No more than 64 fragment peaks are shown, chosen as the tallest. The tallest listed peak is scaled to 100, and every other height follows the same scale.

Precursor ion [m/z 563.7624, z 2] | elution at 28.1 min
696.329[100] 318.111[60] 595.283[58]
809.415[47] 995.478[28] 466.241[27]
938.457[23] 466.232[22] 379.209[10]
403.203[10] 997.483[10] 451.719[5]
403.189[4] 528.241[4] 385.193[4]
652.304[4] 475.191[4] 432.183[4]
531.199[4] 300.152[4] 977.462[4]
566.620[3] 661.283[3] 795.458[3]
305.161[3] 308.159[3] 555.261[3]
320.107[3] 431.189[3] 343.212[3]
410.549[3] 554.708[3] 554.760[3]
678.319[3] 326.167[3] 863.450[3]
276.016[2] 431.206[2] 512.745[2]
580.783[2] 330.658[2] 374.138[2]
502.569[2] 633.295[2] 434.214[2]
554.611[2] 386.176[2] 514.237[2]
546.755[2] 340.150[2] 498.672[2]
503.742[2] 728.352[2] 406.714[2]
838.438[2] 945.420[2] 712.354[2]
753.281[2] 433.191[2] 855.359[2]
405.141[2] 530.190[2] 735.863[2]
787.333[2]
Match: MGEITESGFR
Confidence in the match: confident
Mods: none; Calculated monoisotopic mass: 1125.5125 Da; Error: -2.0 ppm; Share of listed intensity explained: 70%; Bond coverage: 7 of 9; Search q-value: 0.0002; Protein match: NAD-specific glutamate dehydrogenase GdhZ (gdhZ, A0A0H3C571); Organism: Caulobacter vibrioides; Order not fixed by the main ion series: G8-R10
Ions assigned:
305.161	y2-NH3
318.111	b3
379.209	y3
466.241	y4
514.237	b5-H2O
554.760	prec-H2O(2+)
555.261	prec-H2O(2+) iso1
595.283	y5
633.295	a6
661.283	b6
678.319	y6-H2O
696.329	y6
787.333	b8-H2O
809.415	y7
938.457	y8
977.462	y9-H2O
995.478	y9

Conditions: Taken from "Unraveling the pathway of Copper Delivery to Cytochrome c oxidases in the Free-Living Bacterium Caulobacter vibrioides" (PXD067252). Origin (species): Caulobacter vibrioides NA1000. Conditions of this sample: strain: NA1000; material: whole cells. Digest: trypsin. Data acquired on timsTOF Pro.